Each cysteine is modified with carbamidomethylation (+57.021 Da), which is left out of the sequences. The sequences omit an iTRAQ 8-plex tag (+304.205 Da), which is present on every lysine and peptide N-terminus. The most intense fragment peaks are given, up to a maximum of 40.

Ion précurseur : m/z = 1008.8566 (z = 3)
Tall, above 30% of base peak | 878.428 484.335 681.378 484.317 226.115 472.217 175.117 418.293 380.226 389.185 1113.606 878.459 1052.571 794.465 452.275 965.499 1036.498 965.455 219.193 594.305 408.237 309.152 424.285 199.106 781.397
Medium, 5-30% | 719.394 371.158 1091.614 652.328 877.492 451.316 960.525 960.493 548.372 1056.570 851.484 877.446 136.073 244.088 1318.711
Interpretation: LEGDSATIQVYEETAGLMVNDPVLR [0.90]
PTMs: only the fixed ones
Monoisotopic mass: 3023.5428 Da
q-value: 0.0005
Protein match: V-type proton ATPase catalytic subunit A (Ahy_A04g021649, A0A445DLJ6)
Taxon: Arachis hypogaea
Measured neutral mass: 3023.548 Da
Residues the ladder does not order: E2-D4, S5-A6, T7-V10, Y11-A15, L17-D21, P22-L24
Explained peaks: 136.07 imm Y | 175.12 y1 | 418.29 b1 | 484.32 y4 | 719.39 b4 | 794.47 y7-18 | 877.45 b6 | 960.49 b7-18 | 1056.57 y9 | 1113.61 y10 | 1318.71 b10

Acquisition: Source organism: Arachis hypogaea. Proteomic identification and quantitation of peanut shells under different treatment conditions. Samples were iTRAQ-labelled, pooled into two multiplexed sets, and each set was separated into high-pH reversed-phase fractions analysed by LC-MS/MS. Sample details: run type: fraction series; material: shell; extract: high-pH reversed-phase peptide fraction; itraq channels: mixed treatment conditions. Digested with trypsin. Mass spectrometer used: TripleTOF 5600.